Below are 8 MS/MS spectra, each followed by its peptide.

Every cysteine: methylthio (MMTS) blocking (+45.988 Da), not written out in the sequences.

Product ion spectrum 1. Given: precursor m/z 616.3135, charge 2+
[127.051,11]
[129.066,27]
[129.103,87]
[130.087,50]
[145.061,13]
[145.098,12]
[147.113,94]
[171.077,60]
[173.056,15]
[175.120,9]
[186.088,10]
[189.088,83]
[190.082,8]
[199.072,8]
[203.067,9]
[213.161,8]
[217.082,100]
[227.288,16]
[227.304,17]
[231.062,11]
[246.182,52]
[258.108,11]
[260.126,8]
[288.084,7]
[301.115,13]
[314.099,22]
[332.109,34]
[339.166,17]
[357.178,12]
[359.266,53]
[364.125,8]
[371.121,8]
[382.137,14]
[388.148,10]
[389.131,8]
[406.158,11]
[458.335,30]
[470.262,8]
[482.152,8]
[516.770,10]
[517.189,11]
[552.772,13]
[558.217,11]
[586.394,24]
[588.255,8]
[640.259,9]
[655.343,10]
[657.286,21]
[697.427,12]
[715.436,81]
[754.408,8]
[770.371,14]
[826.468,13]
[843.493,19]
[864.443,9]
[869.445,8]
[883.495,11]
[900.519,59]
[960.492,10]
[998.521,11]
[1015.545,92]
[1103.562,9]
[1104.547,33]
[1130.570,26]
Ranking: {"TDDGQEQVLVK": "99%"}
Elemental formula: C51H86N14O21 | Monoisotopic mass: 1230.6092 Da | Error: +2.6 ppm | Neutral mass: 1230.612 Da | Order not fixed by the main ion series: none
Annotation:
[127.051,11] [?]
[129.066,27] [?]
[129.103,87] [y1-18]
[130.087,50] [y1-17]
[145.061,13] [internal-DG-28]
[145.098,12] [?]
[147.113,94] [y1]
[171.077,60] [?]
[173.056,15] [internal-DG]
[175.120,9] [?]
[186.088,10] [internal-GQ]
[189.088,83] [a2]
[190.082,8] [?]
[199.072,8] [b2-18]
[203.067,9] [internal-DD-28]
[213.161,8] [internal-VL]
[217.082,100] [b2]
[227.288,16] [?]
[227.304,17] [?]
[231.062,11] [internal-DD]
[246.182,52] [y2]
[258.108,11] [internal-QE]
[260.126,8] [?]
[288.084,7] [internal-DDG]
[301.115,13] [internal-DGQ]
[314.099,22] [b3-18]
[332.109,34] [b3]
[339.166,17] [internal-EQV-18]
[357.178,12] [internal-EQV]
[359.266,53] [y3]
[364.125,8] [?]
[371.121,8] [b4-18]
[382.137,14] [?]
[388.148,10] [?]
[389.131,8] [b4]
[406.158,11] [?]
[458.335,30] [y4]
[470.262,8] [internal-EQVL]
[482.152,8] [?]
[516.770,10] [?]
[517.189,11] [b5]
[552.772,13] [?]
[558.217,11] [?]
[586.394,24] [y5]
[588.255,8] [?]
[640.259,9] [?]
[655.343,10] [?]
[657.286,21] [?]
[697.427,12] [y6-18]
[715.436,81] [y6]
[754.408,8] [?]
[770.371,14] [?]
[826.468,13] [y7-17]
[843.493,19] [y7]
[864.443,9] [?]
[869.445,8] [?]
[883.495,11] [y8-17]
[900.519,59] [y8]
[960.492,10] [?]
[998.521,11] [y9-17]
[1015.545,92] [y9]
[1103.562,9] [?]
[1104.547,33] [?]
[1130.570,26] [y10]

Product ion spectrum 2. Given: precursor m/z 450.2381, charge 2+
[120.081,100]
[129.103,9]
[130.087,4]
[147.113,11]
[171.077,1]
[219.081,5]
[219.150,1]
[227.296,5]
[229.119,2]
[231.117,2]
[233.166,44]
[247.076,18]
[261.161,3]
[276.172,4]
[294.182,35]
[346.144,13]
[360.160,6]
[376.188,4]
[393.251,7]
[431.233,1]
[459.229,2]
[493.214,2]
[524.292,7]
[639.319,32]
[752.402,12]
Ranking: {"FIDMVFK": "99%"}
Elemental formula: C44H66N8O10S | Monoisotopic mass: 898.4623 Da | Error: -0.7 ppm | Neutral mass: 898.462 Da | Order not fixed by the main ion series: none
Annotation:
[120.081,100] [imm F]
[129.103,9] [y1-18]
[130.087,4] [y1-17]
[147.113,11] [y1]
[171.077,1] [?]
[219.081,5] [internal-DM-28]
[219.150,1] [?]
[227.296,5] [?]
[229.119,2] [internal-ID]
[231.117,2] [internal-MV]
[233.166,44] [a2]
[247.076,18] [internal-DM]
[261.161,3] [b2]
[276.172,4] [y2-18]
[294.182,35] [y2]
[346.144,13] [internal-DMV]
[360.160,6] [internal-IDM]
[376.188,4] [b3]
[393.251,7] [y3]
[431.233,1] [?]
[459.229,2] [internal-IDMV]
[493.214,2] [internal-DMVF]
[524.292,7] [y4]
[639.319,32] [y5]
[752.402,12] [y6]

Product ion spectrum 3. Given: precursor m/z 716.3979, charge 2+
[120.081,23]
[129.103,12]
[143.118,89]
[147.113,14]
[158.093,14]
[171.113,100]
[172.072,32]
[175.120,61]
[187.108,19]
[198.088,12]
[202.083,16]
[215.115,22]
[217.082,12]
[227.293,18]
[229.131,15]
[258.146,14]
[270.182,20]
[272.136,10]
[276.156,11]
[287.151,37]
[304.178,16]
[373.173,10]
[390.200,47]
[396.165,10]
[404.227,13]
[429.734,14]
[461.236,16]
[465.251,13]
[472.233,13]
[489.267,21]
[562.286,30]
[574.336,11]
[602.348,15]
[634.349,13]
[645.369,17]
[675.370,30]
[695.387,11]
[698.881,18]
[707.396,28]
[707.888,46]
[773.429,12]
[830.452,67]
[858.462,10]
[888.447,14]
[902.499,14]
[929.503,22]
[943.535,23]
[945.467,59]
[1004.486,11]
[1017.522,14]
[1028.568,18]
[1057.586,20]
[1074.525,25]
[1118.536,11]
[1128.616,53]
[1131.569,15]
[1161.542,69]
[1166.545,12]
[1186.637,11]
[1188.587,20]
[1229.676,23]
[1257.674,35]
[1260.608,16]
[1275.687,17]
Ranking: {"FRANLGQAAVSAAR": "90%"}
Elemental formula: C61H102N22O18 | Monoisotopic mass: 1430.7742 Da | Error: +4.9 ppm | Neutral mass: 1430.781 Da | Order not fixed by the main ion series: F1-R2, S11-A12
Annotation:
[120.081,23] [imm F]
[129.103,12] [?]
[143.118,89] [internal-LG-28]
[147.113,14] [?]
[158.093,14] [y1-17]
[171.113,100] [internal-LG]
[172.072,32] [?]
[175.120,61] [y1]
[187.108,19] [internal-VS]
[198.088,12] [?]
[202.083,16] [?]
[215.115,22] [?]
[217.082,12] [?]
[227.293,18] [?]
[229.131,15] [y2-17]
[258.146,14] [internal-AVS]
[270.182,20] [?]
[272.136,10] [?]
[276.156,11] [?]
[287.151,37] [b2-17]
[304.178,16] [b2]
[373.173,10] [?]
[390.200,47] [?]
[396.165,10] [?]
[404.227,13] [y4]
[429.734,14] [b8^2+]
[461.236,16] [?]
[465.251,13] [b9^2+]
[472.233,13] [b4-17]
[489.267,21] [?]
[562.286,30] [?]
[574.336,11] [y6]
[602.348,15] [b5]
[634.349,13] [y13-17^2+]
[645.369,17] [y7]
[675.370,30] [?]
[695.387,11] [?]
[698.881,18] [?]
[707.396,28] [precursor-18^2+]
[707.888,46] [precursor-17^2+]
[773.429,12] [y8]
[830.452,67] [y9]
[858.462,10] [b8]
[888.447,14] [?]
[902.499,14] [?]
[929.503,22] [b9]
[943.535,23] [y10]
[945.467,59] [?]
[1004.486,11] [?]
[1017.522,14] [?]
[1028.568,18] [b10]
[1057.586,20] [y11]
[1074.525,25] [?]
[1118.536,11] [?]
[1128.616,53] [y12]
[1131.569,15] [?]
[1161.542,69] [?]
[1166.545,12] [?]
[1186.637,11] [b12]
[1188.587,20] [?]
[1229.676,23] [a13]
[1257.674,35] [b13]
[1260.608,16] [?]
[1275.687,17] [?]

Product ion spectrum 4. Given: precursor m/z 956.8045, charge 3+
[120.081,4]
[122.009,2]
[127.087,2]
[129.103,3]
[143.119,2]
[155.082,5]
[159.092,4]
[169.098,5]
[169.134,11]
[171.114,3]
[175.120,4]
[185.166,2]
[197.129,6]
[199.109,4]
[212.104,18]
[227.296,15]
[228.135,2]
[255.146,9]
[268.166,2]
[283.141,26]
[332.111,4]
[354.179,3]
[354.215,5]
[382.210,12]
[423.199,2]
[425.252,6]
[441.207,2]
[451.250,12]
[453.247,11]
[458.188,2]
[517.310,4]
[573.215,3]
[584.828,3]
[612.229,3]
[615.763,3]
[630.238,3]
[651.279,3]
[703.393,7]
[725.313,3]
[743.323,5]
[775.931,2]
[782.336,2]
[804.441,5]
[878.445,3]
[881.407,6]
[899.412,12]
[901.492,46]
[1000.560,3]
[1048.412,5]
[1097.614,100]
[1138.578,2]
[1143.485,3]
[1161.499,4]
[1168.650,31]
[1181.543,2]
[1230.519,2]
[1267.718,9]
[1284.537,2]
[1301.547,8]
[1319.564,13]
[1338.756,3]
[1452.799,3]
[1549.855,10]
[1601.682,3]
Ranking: {"GPTSDGDLGVCISAPGGAVAPVPTWTLQR": "99%"}
Elemental formula: C124H198N34O40S2 | Monoisotopic mass: 2867.3946 Da | Error: -1.0 ppm | Neutral mass: 2867.392 Da | Order not fixed by the main ion series: G1-P2, T3-D5, G6-D7, G9-V10, S13-A14, T26-Q28
Annotation:
[120.081,4] [?]
[122.009,2] [?]
[127.087,2] [a2]
[129.103,3] [?]
[143.119,2] [internal-LG-28]
[155.082,5] [b2]
[159.092,4] [imm W]
[169.098,5] [internal-AP]
[169.134,11] [internal-PV-28]
[171.114,3] [internal-LG]
[175.120,4] [y1]
[185.166,2] [?]
[197.129,6] [internal-PV]
[199.109,4] [internal-PT]
[212.104,18] [internal-PGG]
[227.296,15] [?]
[228.135,2] [a3]
[255.146,9] [?]
[268.166,2] [internal-VAP]
[283.141,26] [internal-APGG]
[332.111,4] [?]
[354.179,3] [?]
[354.215,5] [?]
[382.210,12] [internal-PGGAV]
[423.199,2] [?]
[425.252,6] [?]
[441.207,2] [?]
[451.250,12] [y7^2+]
[453.247,11] [internal-PGGAVA]
[458.188,2] [b5]
[517.310,4] [y4]
[573.215,3] [internal-PTSDGD]
[584.828,3] [y10^2+]
[612.229,3] [b7-18]
[615.763,3] [?]
[630.238,3] [b7]
[651.279,3] [?]
[703.393,7] [y5]
[725.313,3] [b8-18]
[743.323,5] [b8]
[775.931,2] [?]
[782.336,2] [b9-18]
[804.441,5] [y6]
[878.445,3] [?]
[881.407,6] [b10-18]
[899.412,12] [b10]
[901.492,46] [y7]
[1000.560,3] [y8]
[1048.412,5] [b11]
[1097.614,100] [y9]
[1138.578,2] [?]
[1143.485,3] [b12-18]
[1161.499,4] [b12]
[1168.650,31] [y10]
[1181.543,2] [?]
[1230.519,2] [b13-18]
[1267.718,9] [y11]
[1284.537,2] [?]
[1301.547,8] [b14-18]
[1319.564,13] [b14]
[1338.756,3] [y12]
[1452.799,3] [y14]
[1549.855,10] [y15]
[1601.682,3] [?]

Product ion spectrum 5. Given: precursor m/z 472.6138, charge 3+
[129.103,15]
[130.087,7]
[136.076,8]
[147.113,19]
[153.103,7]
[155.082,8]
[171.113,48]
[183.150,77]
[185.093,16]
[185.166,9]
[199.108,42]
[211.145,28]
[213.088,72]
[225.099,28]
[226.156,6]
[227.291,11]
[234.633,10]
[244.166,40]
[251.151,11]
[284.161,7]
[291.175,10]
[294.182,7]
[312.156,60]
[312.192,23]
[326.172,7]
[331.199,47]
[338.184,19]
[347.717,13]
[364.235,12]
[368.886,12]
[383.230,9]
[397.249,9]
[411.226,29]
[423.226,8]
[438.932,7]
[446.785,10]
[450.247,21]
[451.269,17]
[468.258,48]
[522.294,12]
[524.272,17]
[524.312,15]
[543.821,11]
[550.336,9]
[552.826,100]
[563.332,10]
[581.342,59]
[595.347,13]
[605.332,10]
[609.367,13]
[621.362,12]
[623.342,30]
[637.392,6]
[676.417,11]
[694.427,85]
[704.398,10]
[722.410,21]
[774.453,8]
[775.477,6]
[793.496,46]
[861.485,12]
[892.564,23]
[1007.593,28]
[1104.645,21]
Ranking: {"TPLPDVVIIHSPK": "99%"}
Elemental formula: C66H110N16O18 | Monoisotopic mass: 1414.8184 Da | Error: +0.8 ppm | Neutral mass: 1414.820 Da | Order not fixed by the main ion series: none
Annotation:
[129.103,15] [y1-18]
[130.087,7] [y1-17]
[136.076,8] [?]
[147.113,19] [y1]
[153.103,7] [?]
[155.082,8] [?]
[171.113,48] [a2]
[183.150,77] [internal-PL-28]
[185.093,16] [internal-SP]
[185.166,9] [?]
[199.108,42] [b2]
[211.145,28] [internal-PL]
[213.088,72] [internal-PD]
[225.099,28] [internal-HS]
[226.156,6] [y2-18]
[227.291,11] [?]
[234.633,10] [y4^2+]
[244.166,40] [y2]
[251.151,11] [internal-IH]
[284.161,7] [?]
[291.175,10] [y5^2+]
[294.182,7] [b3-18]
[312.156,60] [internal-PDV]
[312.192,23] [b3]
[326.172,7] [internal-LPD]
[331.199,47] [y3]
[338.184,19] [internal-IHS]
[347.717,13] [y6^2+]
[364.235,12] [internal-IIH]
[368.886,12] [y10^3+]
[383.230,9] [?]
[397.249,9] [y7^2+]
[411.226,29] [internal-PDVV]
[423.226,8] [internal-PLPD]
[438.932,7] [y12^3+]
[446.785,10] [y8^2+]
[450.247,21] [y4-18]
[451.269,17] [internal-IIHS]
[468.258,48] [y4]
[522.294,12] [internal-PLPDV]
[524.272,17] [b5]
[524.312,15] [internal-PDVVI]
[543.821,11] [y10-18^2+]
[550.336,9] [?]
[552.826,100] [y10^2+]
[563.332,10] [y5-18]
[581.342,59] [y5]
[595.347,13] [a6]
[605.332,10] [b6-18]
[609.367,13] [y11^2+]
[621.362,12] [internal-PLPDVV]
[623.342,30] [b6]
[637.392,6] [internal-PDVVII]
[676.417,11] [y6-18]
[694.427,85] [y6]
[704.398,10] [b7-18]
[722.410,21] [b7]
[774.453,8] [?]
[775.477,6] [?]
[793.496,46] [y7]
[861.485,12] [?]
[892.564,23] [y8]
[1007.593,28] [y9]
[1104.645,21] [y10]

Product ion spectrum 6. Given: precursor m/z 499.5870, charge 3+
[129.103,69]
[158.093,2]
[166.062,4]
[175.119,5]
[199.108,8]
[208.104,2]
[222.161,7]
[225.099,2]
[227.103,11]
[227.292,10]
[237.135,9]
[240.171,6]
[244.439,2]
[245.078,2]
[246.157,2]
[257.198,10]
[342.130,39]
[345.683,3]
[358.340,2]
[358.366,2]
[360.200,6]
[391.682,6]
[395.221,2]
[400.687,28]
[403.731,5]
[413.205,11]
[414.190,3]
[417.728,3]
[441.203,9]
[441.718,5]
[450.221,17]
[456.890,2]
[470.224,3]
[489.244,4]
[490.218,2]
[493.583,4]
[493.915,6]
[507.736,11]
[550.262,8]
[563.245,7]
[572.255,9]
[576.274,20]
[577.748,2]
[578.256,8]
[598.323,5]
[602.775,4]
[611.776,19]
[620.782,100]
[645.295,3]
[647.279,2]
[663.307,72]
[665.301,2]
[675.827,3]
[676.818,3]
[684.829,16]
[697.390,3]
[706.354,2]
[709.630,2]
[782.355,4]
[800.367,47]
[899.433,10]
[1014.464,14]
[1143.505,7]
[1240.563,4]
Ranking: {"KKPEDVHSSENAR": "99%"}
Elemental formula: C61H101N21O23 | Monoisotopic mass: 1495.7379 Da | Error: +0.8 ppm | Neutral mass: 1495.739 Da | Order not fixed by the main ion series: none
Annotation:
[129.103,69] [b2^2+]
[158.093,2] [y1-17]
[166.062,4] [?]
[175.119,5] [y1]
[199.108,8] [internal-PE-28]
[208.104,2] [?]
[222.161,7] [?]
[225.099,2] [internal-HS]
[227.103,11] [internal-PE]
[227.292,10] [?]
[237.135,9] [internal-VH]
[240.171,6] [b2-17]
[244.439,2] [?]
[245.078,2] [internal-ED]
[246.157,2] [y2]
[257.198,10] [b2]
[342.130,39] [internal-PED]
[345.683,3] [?]
[358.340,2] [?]
[358.366,2] [?]
[360.200,6] [y3]
[391.682,6] [y7-18^2+]
[395.221,2] [?]
[400.687,28] [y7^2+]
[403.731,5] [?]
[413.205,11] [?]
[414.190,3] [y11^3+]
[417.728,3] [b7^2+]
[441.203,9] [?]
[441.718,5] [?]
[450.221,17] [y8^2+]
[456.890,2] [y12^3+]
[470.224,3] [internal-KPED]
[489.244,4] [y4]
[490.218,2] [?]
[493.583,4] [precursor-18^3+]
[493.915,6] [precursor-17^3+]
[507.736,11] [y9^2+]
[550.262,8] [?]
[563.245,7] [?]
[572.255,9] [y10^2+]
[576.274,20] [y5]
[577.748,2] [?]
[578.256,8] [internal-PEDVH]
[598.323,5] [b5]
[602.775,4] [?]
[611.776,19] [y11-18^2+]
[620.782,100] [y11^2+]
[645.295,3] [y6-18]
[647.279,2] [?]
[663.307,72] [y6]
[665.301,2] [?]
[675.827,3] [y12-18^2+]
[676.818,3] [?]
[684.829,16] [y12^2+]
[697.390,3] [b6]
[706.354,2] [?]
[709.630,2] [?]
[782.355,4] [y7-18]
[800.367,47] [y7]
[899.433,10] [y8]
[1014.464,14] [y9]
[1143.505,7] [y10]
[1240.563,4] [y11]

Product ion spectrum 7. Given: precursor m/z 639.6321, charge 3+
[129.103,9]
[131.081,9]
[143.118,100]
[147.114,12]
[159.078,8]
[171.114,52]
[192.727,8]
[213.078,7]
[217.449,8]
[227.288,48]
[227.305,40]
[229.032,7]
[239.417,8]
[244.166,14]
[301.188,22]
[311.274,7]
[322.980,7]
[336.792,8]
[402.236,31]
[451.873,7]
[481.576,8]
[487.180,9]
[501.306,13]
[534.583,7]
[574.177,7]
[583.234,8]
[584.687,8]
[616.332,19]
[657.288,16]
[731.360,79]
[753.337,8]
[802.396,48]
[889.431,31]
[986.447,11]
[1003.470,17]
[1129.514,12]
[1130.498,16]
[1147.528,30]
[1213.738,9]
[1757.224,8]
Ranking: {"GLADENGLGSNSADDVTGPK": "99%"}
Elemental formula: C77H125N23O34 | Monoisotopic mass: 1915.8759 Da | Error: -0.8 ppm | Neutral mass: 1915.874 Da | Order not fixed by the main ion series: G1-L2, A3-G7, G9-S10
Annotation:
[129.103,9] [y1-18]
[131.081,9] [internal-SA-28]
[143.118,100] [a2]
[147.114,12] [y1]
[159.078,8] [internal-SA]
[171.114,52] [b2]
[192.727,8] [?]
[213.078,7] [?]
[217.449,8] [?]
[227.288,48] [?]
[227.305,40] [?]
[229.032,7] [?]
[239.417,8] [?]
[244.166,14] [y2]
[301.188,22] [y3]
[311.274,7] [?]
[322.980,7] [?]
[336.792,8] [?]
[402.236,31] [y4]
[451.873,7] [?]
[481.576,8] [?]
[487.180,9] [?]
[501.306,13] [y5]
[534.583,7] [?]
[574.177,7] [?]
[583.234,8] [b6-17]
[584.687,8] [?]
[616.332,19] [y6]
[657.288,16] [b7]
[731.360,79] [y7]
[753.337,8] [b8-17]
[802.396,48] [y8]
[889.431,31] [y9]
[986.447,11] [y10-17]
[1003.470,17] [y10]
[1129.514,12] [y12-18]
[1130.498,16] [y12-17]
[1147.528,30] [y12]
[1213.738,9] [?]
[1757.224,8] [?]

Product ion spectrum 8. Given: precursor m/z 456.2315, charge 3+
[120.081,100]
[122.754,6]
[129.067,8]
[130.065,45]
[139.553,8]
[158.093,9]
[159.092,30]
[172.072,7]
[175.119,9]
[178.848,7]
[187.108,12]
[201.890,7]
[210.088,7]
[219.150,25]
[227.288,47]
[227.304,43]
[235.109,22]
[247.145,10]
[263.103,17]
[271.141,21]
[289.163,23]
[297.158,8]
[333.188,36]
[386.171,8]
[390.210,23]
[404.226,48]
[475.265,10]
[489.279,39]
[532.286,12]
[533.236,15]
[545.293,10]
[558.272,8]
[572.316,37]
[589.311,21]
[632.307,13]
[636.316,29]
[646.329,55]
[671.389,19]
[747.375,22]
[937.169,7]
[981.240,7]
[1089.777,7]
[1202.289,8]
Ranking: {"FDVGNVVM(+15.99)VTGGR": "99%"}
Elemental formula: C58H95N17O19S | Monoisotopic mass: 1365.6711 Da | Error: +1.2 ppm | Neutral mass: 1365.673 Da | Order not fixed by the main ion series: F1-D2, V3-N5
Annotation:
[120.081,100] [imm F]
[122.754,6] [?]
[129.067,8] [?]
[130.065,45] [?]
[139.553,8] [?]
[158.093,9] [y1-17]
[159.092,30] [?]
[172.072,7] [?]
[175.119,9] [y1]
[178.848,7] [?]
[187.108,12] [?]
[201.890,7] [?]
[210.088,7] [?]
[219.150,25] [?]
[227.288,47] [?]
[227.304,43] [?]
[235.109,22] [a2]
[247.145,10] [?]
[263.103,17] [b2]
[271.141,21] [internal-VGN]
[289.163,23] [y3]
[297.158,8] [?]
[333.188,36] [?]
[386.171,8] [internal-DVGN]
[390.210,23] [y4]
[404.226,48] [?]
[475.265,10] [?]
[489.279,39] [y5]
[532.286,12] [?]
[533.236,15] [b5]
[545.293,10] [?]
[558.272,8] [?]
[572.316,37] [y6-64]
[589.311,21] [?]
[632.307,13] [b6]
[636.316,29] [y6]
[646.329,55] [?]
[671.389,19] [y7-64]
[747.375,22] [?]
[937.169,7] [?]
[981.240,7] [?]
[1089.777,7] [?]
[1202.289,8] [?]

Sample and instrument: The biological source of the sample is Arabidopsis thaliana. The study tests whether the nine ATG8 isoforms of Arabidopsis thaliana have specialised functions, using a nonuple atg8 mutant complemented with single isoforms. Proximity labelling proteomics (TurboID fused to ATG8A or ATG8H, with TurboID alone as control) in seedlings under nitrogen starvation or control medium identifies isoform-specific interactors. The sample: strain: Col-0; material: seedlings, 7-day-old; extract: streptavidin pull-down of biotinylated proteins, on-bead trypsin digest. The digest was prepared with trypsin. Acquisition: HCD on Orbitrap Exploris 480.